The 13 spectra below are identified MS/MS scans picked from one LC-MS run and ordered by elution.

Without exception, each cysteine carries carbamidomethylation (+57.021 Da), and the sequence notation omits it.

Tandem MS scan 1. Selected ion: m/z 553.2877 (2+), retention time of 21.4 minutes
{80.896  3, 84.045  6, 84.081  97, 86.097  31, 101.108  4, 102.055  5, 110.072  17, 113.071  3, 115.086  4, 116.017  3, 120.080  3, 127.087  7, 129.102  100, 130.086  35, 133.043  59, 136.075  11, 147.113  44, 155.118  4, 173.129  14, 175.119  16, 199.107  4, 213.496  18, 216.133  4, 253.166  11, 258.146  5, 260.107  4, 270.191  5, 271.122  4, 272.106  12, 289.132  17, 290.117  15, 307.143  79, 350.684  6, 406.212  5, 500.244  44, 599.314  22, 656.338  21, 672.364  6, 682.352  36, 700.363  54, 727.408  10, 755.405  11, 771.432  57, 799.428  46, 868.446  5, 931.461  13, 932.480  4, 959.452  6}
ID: LRDDVTVCK
Confidence: 0.99
Modifications: only the fixed ones
Calculated monoisotopic mass: 1104.5597 Da
Precursor mass error: +1.0 ppm
Intensity explained: 80%
Measured neutral mass: 1104.561 Da
Fragment assignments:
84.081  imm. K-NH3
86.097  imm. L/I
101.108  imm. K
129.102  y1-H2O
130.086  y1-NH3
133.043  imm. C(cam)
147.113  y1
253.166  b2-NH3
260.107  internal VC
270.191  b2
289.132  y2-H2O
290.117  y2-NH3
307.143  y2
350.684  b6^2
406.212  y3
500.244  b4
599.314  b5
672.364  a6
682.352  b6-H2O
700.363  b6
771.432  a7
799.428  b7
931.461  a8
959.452  b8

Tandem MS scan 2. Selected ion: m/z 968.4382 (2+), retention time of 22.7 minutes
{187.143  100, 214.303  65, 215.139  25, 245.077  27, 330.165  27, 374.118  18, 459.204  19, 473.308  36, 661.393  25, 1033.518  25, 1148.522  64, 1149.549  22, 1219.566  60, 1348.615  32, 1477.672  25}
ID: TLDEEEADNEETSPTKK
Confidence: 0.99
Modifications: none
Calculated monoisotopic mass: 1934.8593 Da
Precursor mass error: +1.3 ppm
Intensity explained: 85%
Measured neutral mass: 1934.862 Da
Fragment assignments:
187.143  a2
215.139  b2
245.077  internal DE
330.165  b3
374.118  internal DEE
459.204  b4
473.308  y4
661.393  y6
1033.518  y9
1148.522  y10
1219.566  y11
1348.615  y12
1477.672  y13

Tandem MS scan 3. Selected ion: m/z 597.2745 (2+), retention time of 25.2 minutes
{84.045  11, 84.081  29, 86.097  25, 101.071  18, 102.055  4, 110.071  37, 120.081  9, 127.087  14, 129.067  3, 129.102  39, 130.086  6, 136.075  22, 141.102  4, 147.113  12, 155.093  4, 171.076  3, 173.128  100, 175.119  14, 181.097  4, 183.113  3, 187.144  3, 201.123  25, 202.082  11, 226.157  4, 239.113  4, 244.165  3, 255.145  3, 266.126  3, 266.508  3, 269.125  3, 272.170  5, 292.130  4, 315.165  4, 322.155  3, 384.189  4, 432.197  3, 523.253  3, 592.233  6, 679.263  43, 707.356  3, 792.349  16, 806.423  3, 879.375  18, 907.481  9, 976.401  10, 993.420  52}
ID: TVNSLSCCPR
Confidence: 0.99
Modifications: only the fixed ones
Calculated monoisotopic mass: 1192.5329 Da
Precursor mass error: +1.3 ppm
Intensity explained: 56%
Measured neutral mass: 1192.534 Da
Fragment assignments:
86.097  imm. L/I
173.128  a2
175.119  y1
183.113  b2-H2O
201.123  b2
202.082  internal NS
255.145  y2-NH3
272.170  y2
315.165  b3
384.189  b4-H2O
432.197  y3
592.233  y4
679.263  y5
792.349  y6
879.375  y7
976.401  y8-NH3
993.420  y8

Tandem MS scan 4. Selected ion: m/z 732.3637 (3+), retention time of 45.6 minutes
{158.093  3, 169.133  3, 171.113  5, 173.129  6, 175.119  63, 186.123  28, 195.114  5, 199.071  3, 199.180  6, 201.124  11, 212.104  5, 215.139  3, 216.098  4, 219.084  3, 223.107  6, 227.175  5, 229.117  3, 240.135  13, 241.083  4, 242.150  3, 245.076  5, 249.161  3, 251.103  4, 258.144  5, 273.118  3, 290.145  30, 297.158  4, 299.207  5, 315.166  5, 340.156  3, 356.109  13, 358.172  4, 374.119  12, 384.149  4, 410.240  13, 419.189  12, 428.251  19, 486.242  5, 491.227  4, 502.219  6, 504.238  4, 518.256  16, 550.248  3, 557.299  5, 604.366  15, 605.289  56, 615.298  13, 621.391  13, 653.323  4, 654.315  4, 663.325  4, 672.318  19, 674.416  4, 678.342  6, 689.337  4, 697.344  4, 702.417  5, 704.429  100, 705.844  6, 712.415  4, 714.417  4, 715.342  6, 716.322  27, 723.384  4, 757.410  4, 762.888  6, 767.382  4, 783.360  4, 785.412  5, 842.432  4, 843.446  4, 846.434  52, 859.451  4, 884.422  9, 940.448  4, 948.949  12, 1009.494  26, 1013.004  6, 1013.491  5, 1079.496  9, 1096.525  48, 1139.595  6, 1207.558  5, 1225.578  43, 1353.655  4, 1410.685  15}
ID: GIKEEDIGKESYLQSVEDR
Confidence: 0.99
Modifications: none
Calculated monoisotopic mass: 2194.0754 Da
Precursor mass error: -2.8 ppm
Intensity explained: 69%
Measured neutral mass: 2194.069 Da
Fragment assignments:
158.093  y1-NH3
171.113  b2
175.119  y1
186.123  internal GK
201.124  internal DI-CO
216.098  internal QS
223.107  internal SY-CO
229.117  internal DI
240.135  internal KE-H2O
242.150  internal LQ
245.076  internal ED
251.103  internal SY
258.144  internal KE
273.118  y2-NH3
290.145  y2
297.158  internal GKE-H2O
299.207  b3
315.166  internal GKE
356.109  internal EED-H2O
358.172  y6-H2O^2
374.119  internal EED
410.240  b4-H2O
419.189  y3
428.251  b4
518.256  y4
557.299  b5
605.289  y5
654.315  b6-H2O
672.318  b6
705.844  y12^2
715.342  y6-H2O
716.322  y6-NH3
757.410  a7
785.412  b7
842.432  b8
846.434  y7
884.422  y15^2
948.949  y16^2
1009.494  y8
1013.004  y17^2
1079.496  y9-NH3
1096.525  y9
1207.558  y10-H2O
1225.578  y10
1353.655  y11
1410.685  y12

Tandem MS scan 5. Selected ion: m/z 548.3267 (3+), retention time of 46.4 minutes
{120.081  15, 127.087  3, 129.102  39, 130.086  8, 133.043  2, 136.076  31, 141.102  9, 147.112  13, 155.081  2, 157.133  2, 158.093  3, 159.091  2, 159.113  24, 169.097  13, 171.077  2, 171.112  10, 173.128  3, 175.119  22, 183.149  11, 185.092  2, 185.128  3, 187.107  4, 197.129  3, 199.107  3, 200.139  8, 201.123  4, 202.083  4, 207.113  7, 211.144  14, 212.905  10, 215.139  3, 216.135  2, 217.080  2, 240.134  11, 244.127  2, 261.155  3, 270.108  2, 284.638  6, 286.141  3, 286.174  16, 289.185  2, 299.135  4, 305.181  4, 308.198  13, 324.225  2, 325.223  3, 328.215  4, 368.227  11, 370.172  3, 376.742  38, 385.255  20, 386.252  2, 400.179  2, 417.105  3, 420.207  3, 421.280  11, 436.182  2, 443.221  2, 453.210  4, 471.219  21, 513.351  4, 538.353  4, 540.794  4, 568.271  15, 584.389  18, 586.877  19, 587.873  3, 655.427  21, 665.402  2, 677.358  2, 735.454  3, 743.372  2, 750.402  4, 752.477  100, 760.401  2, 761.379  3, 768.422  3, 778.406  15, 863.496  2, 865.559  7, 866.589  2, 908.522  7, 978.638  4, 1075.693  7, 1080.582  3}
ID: TPSNAPPLLPAAKPIR
Confidence: 0.99
Modifications: none
Calculated monoisotopic mass: 1641.9566 Da
Precursor mass error: +1.0 ppm
Intensity explained: 64%
Measured neutral mass: 1641.958 Da
Fragment assignments:
141.102  internal AP-CO
158.093  y1-NH3
169.097  internal AP
171.112  a2
175.119  y1
183.149  internal PL-CO
185.092  internal PS
199.107  b2
200.139  internal AK
202.083  internal SN
211.144  internal PL
240.134  internal PAA
286.141  b3
299.135  internal PSN
308.198  internal PPL
324.225  internal PLL
328.215  y6^2
368.227  y3-NH3
370.172  internal PSNA
376.742  y7^2
385.255  y3
400.179  b4
421.280  internal PPLL
443.221  a5
453.210  b5-H2O
471.219  b5
513.351  y4
538.353  y10^2
568.271  b6
584.389  y5
586.877  y11^2
655.427  y6
735.454  y7-NH3
752.477  y7
760.401  b8-H2O
761.379  b8-NH3
778.406  b8
865.559  y8
978.638  y9
1075.693  y10

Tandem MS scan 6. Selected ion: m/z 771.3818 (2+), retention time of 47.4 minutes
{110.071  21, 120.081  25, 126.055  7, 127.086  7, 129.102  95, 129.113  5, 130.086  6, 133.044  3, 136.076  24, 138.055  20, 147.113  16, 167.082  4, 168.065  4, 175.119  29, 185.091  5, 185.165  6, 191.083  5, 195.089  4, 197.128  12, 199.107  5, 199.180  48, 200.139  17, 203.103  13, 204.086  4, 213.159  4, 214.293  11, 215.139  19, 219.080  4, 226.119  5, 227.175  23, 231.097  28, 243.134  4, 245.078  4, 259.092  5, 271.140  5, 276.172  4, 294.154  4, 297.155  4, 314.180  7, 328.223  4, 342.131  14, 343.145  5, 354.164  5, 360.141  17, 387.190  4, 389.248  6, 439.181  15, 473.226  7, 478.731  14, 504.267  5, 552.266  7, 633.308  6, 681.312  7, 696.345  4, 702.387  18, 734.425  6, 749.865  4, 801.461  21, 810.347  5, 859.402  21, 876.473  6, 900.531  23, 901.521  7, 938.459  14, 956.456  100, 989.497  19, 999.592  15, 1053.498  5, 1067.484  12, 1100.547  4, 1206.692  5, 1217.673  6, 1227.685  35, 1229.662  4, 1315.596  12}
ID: LITEEPPEDIEEK
Confidence: 0.99
Modifications: none
Calculated monoisotopic mass: 1540.7508 Da
Precursor mass error: -1.2 ppm
Intensity explained: 44%
Measured neutral mass: 1540.749 Da
Fragment assignments:
129.102  y1-H2O
130.086  y1-NH3
147.113  y1
199.180  a2
227.175  b2
328.223  b3
342.131  internal PED
360.141  internal TEE
387.190  y3-H2O
439.181  internal PPED
473.226  internal ITEE
478.731  y8^2
552.266  internal PPEDI
633.308  y5
681.312  internal PPEDIE
859.402  y7
956.456  y8
1067.484  y9-H2O
1315.596  y11

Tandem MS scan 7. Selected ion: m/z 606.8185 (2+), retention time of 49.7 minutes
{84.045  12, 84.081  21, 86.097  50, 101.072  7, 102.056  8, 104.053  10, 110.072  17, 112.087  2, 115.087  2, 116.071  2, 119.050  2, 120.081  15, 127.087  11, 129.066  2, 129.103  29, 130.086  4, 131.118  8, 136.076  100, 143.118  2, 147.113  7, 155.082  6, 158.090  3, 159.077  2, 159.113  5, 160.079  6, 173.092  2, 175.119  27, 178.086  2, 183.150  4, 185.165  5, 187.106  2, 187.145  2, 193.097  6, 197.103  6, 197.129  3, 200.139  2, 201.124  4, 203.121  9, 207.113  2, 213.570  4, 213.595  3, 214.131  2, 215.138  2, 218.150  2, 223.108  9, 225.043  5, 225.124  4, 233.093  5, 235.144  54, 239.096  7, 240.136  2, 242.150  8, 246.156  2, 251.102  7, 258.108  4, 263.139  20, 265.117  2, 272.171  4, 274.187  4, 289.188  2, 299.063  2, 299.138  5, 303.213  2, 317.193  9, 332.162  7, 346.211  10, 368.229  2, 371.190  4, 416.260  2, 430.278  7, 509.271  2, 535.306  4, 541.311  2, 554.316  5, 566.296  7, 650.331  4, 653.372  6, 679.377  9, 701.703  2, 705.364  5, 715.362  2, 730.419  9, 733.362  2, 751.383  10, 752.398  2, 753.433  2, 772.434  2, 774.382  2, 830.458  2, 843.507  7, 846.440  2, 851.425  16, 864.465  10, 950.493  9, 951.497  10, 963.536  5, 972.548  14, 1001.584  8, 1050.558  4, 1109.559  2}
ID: VYVGDLGYGAAK
Confidence: 0.99
Modifications: none
Calculated monoisotopic mass: 1211.6186 Da
Precursor mass error: +3.1 ppm
Intensity explained: 46%
Measured neutral mass: 1211.622 Da
Fragment assignments:
84.081  imm. K-NH3
86.097  imm. L/I
129.103  y1-H2O
130.086  y1-NH3
136.076  imm. Y
147.113  y1
200.139  y2-H2O
201.124  y2-NH3
218.150  y2
235.144  a2
263.139  b2
289.188  y3
346.211  y4
509.271  y5
566.296  y6
679.377  y7
851.425  y9
950.493  y10
951.497  y10+i

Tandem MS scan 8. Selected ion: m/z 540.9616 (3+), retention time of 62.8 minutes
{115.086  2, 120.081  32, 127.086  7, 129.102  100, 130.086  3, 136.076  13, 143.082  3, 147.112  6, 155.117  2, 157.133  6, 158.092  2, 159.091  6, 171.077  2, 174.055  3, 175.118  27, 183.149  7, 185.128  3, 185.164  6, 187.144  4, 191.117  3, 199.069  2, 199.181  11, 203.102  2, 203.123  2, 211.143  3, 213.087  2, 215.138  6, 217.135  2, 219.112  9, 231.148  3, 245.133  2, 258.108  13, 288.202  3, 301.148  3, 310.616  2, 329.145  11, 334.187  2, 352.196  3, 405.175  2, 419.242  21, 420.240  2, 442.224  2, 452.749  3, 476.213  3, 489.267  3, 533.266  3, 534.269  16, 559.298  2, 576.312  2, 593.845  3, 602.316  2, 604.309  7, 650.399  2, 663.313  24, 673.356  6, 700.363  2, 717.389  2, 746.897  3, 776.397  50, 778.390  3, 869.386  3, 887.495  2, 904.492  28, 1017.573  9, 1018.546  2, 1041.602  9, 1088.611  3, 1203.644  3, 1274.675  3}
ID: KFAADAIKLEDMLR
Confidence: 0.90
Modifications: none
Calculated monoisotopic mass: 1619.8705 Da
Precursor mass error: -4.6 ppm
Intensity explained: 57%
Measured neutral mass: 1619.863 Da
Fragment assignments:
115.086  internal AA-CO
120.081  imm. F
143.082  internal AA
157.133  internal AI-CO
158.092  y1-NH3
175.118  y1
185.128  internal AI
191.117  internal FA-CO
217.135  internal ML-CO
219.112  internal FA
245.133  internal ML
258.108  internal AAD
288.202  y2
329.145  internal AADA
405.175  internal FAAD
419.242  y3
452.749  y7^2
533.266  b5
534.269  y4
576.312  a6
602.316  y10^2
604.309  b6
663.313  y5
673.356  y12^2
700.363  b7-NH3
717.389  b7
746.897  y13^2
776.397  y6
904.492  y7
1017.573  y8
1088.611  y9
1203.644  y10
1274.675  y11

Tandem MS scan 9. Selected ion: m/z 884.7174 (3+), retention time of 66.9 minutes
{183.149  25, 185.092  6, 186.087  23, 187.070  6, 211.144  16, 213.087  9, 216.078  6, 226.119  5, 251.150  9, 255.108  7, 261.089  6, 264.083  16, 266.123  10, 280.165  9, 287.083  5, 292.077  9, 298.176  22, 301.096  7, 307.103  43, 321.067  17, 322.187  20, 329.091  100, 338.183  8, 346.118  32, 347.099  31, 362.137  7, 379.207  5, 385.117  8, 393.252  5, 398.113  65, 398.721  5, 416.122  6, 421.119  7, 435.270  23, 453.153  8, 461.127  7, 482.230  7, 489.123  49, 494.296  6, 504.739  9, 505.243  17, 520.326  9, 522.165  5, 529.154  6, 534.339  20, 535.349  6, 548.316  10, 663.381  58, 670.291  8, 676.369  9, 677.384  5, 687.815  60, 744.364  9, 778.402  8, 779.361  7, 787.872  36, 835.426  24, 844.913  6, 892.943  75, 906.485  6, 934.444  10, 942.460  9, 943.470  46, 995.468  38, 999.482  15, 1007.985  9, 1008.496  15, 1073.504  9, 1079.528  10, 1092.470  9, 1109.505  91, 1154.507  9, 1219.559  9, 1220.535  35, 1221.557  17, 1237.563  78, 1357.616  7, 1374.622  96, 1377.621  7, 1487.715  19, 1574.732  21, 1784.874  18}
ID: EGCCMETPLSLHQNCGDEVLFR
Confidence: 0.99
Modifications: only the fixed ones
Calculated monoisotopic mass: 2651.1237 Da
Precursor mass error: +2.5 ppm
Intensity explained: 75%
Measured neutral mass: 2651.130 Da
Fragment assignments:
183.149  internal PL-CO
187.070  b2
211.144  internal PL
251.150  internal LH
261.089  internal ME
264.083  internal CM-CO
266.123  internal HQ
280.165  internal PLS-H2O
292.077  internal CM
298.176  internal PLS
321.067  internal CC
322.187  y2
329.091  b3-H2O
338.183  internal SLH
347.099  b3
362.137  internal MET
379.207  internal LHQ
421.119  internal CME
435.270  y3
489.123  b4-H2O
522.165  internal CMET
534.339  y4
548.316  internal PLSLH
663.381  y5
687.815  y11^2
744.364  y12^2
778.402  y6
779.361  y13-NH3^2
787.872  y13^2
835.426  y7
892.943  y15^2
943.470  y16^2
995.468  y8
999.482  y17-NH3^2
1007.985  y17^2
1008.496  y17^2+i
1073.504  y18^2
1092.470  y9-NH3
1109.505  y9
1219.559  y10-H2O
1220.535  y10-NH3
1237.563  y10
1374.622  y11
1487.715  y12
1574.732  y13
1784.874  y15

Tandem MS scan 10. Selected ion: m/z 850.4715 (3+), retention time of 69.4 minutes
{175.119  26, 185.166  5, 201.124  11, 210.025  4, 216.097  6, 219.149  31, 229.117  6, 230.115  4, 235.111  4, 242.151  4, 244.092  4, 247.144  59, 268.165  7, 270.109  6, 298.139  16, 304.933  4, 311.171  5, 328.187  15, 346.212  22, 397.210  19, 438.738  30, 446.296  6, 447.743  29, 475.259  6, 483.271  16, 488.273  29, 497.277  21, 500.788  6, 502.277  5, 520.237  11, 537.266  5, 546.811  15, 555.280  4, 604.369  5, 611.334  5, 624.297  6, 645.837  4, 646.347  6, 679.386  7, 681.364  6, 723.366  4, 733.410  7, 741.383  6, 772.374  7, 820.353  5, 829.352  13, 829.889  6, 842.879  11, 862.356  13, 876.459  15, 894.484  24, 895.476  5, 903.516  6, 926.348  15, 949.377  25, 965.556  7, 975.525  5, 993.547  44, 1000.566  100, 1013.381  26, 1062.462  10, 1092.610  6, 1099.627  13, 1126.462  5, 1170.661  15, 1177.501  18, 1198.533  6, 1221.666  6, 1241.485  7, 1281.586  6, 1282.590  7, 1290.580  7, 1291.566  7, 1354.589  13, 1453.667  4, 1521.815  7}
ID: ARPASPVNTVVESAAVPAVESASVLK
Confidence: 0.99
Modifications: none
Calculated monoisotopic mass: 2548.3861 Da
Precursor mass error: +2.6 ppm
Intensity explained: 53%
Measured neutral mass: 2548.393 Da
Fragment assignments:
201.124  internal TV
216.097  internal NT
229.117  internal VE
230.115  internal SAA
242.151  internal AAV
268.165  internal AVP
311.171  internal PVN
328.187  internal VVE
397.210  internal PAVE
438.738  b9-H2O^2
446.296  y4
447.743  b9^2
483.271  b5
488.273  b10-H2O^2
497.277  b10^2
500.788  y10^2
546.811  b11^2
555.280  internal PAVESA
604.369  y6
611.334  b12^2
645.837  b13-H2O^2
679.386  b7
681.364  b14-H2O^2
733.410  y7
876.459  b9-H2O
894.484  b9
903.516  y9
965.556  a10
975.525  b10-H2O
993.547  b10
1000.566  y10
1092.610  b11
1099.627  y11
1170.661  y12
1221.666  b12

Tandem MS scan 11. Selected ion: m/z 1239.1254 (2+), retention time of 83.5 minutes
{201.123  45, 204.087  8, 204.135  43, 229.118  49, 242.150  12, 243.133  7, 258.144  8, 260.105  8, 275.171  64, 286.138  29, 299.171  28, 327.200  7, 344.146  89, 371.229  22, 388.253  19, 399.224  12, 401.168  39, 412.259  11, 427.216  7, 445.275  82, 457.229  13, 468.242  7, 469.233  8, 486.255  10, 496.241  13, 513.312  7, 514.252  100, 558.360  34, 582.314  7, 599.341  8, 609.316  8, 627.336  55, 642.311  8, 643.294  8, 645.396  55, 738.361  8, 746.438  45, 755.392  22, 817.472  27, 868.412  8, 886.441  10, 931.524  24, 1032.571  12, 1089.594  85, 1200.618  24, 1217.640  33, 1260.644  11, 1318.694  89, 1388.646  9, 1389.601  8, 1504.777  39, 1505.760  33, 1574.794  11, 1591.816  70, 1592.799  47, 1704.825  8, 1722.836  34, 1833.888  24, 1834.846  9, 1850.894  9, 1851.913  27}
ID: DLDLGIQMSWTQGTNATSLGLAGK
Confidence: 0.99
Modifications: none
Calculated monoisotopic mass: 2476.2268 Da
Precursor mass error: +3.8 ppm
Intensity explained: 84%
Measured neutral mass: 2476.236 Da
Fragment assignments:
201.123  a2
204.135  y2
229.118  b2
242.150  internal IQ
258.144  y3-NH3
260.105  internal QM
275.171  y3
286.138  internal DLG
299.171  internal GIQ
344.146  b3
371.229  y4-NH3
388.253  y4
399.224  internal LDLG
445.275  y5
457.229  b4
486.255  a5
496.241  b5-H2O
514.252  b5
558.360  y6
599.341  a6
609.316  y13^2
627.336  b6
645.396  y7
738.361  b7-NH3
746.438  y8
755.392  b7
817.472  y9
868.412  b8-H2O
886.441  b8
931.524  y10
1032.571  y11
1089.594  y12
1200.618  y13-NH3
1217.640  y13
1318.694  y14
1388.646  b12
1504.777  y15
1574.794  y16-NH3
1591.816  y16
1704.825  y17-H2O
1722.836  y17
1833.888  y18-NH3
1850.894  y18

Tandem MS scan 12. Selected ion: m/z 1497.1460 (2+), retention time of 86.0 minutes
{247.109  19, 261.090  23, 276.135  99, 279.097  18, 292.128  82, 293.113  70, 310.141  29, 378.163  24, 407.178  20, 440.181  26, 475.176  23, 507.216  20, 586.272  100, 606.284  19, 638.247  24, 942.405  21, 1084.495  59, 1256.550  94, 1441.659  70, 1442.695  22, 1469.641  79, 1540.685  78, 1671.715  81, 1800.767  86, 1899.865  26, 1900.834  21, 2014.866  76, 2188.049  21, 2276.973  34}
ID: NEWRPSWQGDNVAMEVDYVEMFQY
Confidence: 0.90
Modifications: none
Calculated monoisotopic mass: 2992.2796 Da
Precursor mass error: -0.7 ppm
Intensity explained: 85%
Measured neutral mass: 2992.277 Da
Fragment assignments:
261.090  internal ME
276.135  internal FQ
279.097  internal DY
292.128  y2-H2O
293.113  y2-NH3
310.141  y2
378.163  internal VDY
440.181  y3-NH3
586.272  b4
1084.495  b8
1256.550  b10
1441.659  a12
1469.641  b12
1540.685  b13
1671.715  b14
1800.767  b15
1899.865  b16
2014.866  b17
2276.973  b19

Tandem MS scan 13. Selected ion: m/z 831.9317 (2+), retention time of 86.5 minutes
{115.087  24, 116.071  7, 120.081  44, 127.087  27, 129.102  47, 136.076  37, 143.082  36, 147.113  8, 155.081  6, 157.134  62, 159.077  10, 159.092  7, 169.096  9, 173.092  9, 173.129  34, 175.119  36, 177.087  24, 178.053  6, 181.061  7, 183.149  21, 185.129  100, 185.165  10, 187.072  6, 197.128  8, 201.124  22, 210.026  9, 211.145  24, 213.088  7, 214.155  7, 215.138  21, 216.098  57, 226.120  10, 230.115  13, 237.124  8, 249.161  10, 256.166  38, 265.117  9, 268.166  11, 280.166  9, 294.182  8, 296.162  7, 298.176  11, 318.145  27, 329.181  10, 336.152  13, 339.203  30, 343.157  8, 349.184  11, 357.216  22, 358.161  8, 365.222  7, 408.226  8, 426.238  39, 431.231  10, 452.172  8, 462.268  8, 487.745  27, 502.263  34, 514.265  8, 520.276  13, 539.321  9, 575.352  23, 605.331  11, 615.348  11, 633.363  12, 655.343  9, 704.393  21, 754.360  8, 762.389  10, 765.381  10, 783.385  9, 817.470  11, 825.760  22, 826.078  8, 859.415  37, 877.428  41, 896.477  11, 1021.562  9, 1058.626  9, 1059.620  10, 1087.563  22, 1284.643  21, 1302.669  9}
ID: ALATYLEDPLSQIAAS
Confidence: 0.99
Modifications: none
Calculated monoisotopic mass: 1661.8512 Da
Precursor mass error: -1.4 ppm
Intensity explained: 42%
Measured neutral mass: 1661.849 Da
Fragment assignments:
136.076  imm. Y
157.134  a2
159.077  y2-H2O
177.087  y2
185.129  b2
230.115  y3-H2O
256.166  b3
280.166  internal PLS-H2O
298.176  internal PLS
329.181  internal LSQ
339.203  b4-H2O
357.216  b4
358.161  internal LED
426.238  internal PLSQ
502.263  b5-H2O
520.276  b5
539.321  internal PLSQI
615.348  b6-H2O
633.363  b6
762.389  b7
859.415  b8-H2O
877.428  b8
1087.563  b10
1284.643  b12-H2O
1302.669  b12

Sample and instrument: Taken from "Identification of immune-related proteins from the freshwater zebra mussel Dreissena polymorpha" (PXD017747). Biological source: Dreissena polymorpha. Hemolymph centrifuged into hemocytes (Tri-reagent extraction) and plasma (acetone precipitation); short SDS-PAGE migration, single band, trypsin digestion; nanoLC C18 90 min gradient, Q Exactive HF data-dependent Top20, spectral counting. Digestion: trypsin. MS instrument: Q Exactive HF.